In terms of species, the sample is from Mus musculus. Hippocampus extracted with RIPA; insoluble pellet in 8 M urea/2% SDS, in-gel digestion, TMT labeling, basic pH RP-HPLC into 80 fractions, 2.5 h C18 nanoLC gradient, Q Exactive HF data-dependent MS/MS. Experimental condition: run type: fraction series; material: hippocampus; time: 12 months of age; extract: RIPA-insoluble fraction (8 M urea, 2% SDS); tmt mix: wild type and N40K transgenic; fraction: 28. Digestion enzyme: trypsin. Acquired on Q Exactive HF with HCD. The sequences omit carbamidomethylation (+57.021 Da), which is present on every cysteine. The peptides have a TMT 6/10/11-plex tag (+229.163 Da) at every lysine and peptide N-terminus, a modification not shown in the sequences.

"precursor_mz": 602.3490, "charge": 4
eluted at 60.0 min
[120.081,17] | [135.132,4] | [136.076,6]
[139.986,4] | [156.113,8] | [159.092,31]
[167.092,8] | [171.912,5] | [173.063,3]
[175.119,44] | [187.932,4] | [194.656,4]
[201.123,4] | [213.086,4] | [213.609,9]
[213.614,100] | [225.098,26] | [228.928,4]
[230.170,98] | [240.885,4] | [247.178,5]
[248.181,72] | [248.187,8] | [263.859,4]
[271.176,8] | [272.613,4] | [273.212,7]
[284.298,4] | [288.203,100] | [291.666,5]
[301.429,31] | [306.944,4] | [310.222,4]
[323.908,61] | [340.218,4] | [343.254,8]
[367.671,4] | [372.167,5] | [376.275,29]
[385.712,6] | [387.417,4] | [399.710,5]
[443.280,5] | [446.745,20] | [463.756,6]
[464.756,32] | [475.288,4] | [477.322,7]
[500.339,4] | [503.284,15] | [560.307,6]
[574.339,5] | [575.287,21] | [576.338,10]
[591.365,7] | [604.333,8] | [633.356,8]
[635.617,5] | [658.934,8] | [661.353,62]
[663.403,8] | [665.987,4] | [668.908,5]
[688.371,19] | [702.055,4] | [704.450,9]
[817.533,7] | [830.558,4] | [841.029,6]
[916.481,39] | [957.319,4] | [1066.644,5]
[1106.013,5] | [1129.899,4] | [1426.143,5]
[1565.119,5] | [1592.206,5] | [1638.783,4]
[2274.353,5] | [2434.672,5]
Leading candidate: LCTGHEYAAKIINTK, firm
Theoretical neutral mass: 2405.3709 Da | Bonds covered: 11 of 14 | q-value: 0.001 | Organism: Mus musculus | Stretches of unproven order: E6-Y7, A8-K10
Assigned peaks:
- 136.076: imm. Y
- 230.170: intact tag
- 343.254: b1
- 376.275: y1
- 399.710: b5(2+)
- 475.288: a2
- 477.322: y2
- 503.284: b2
- 574.339: y3-17
- 576.338: a3
- 591.365: y3
- 604.333: b3
- 633.356: a4
- 658.934: y8(2+)
- 661.353: b4
- 704.450: y4
- 817.533: y5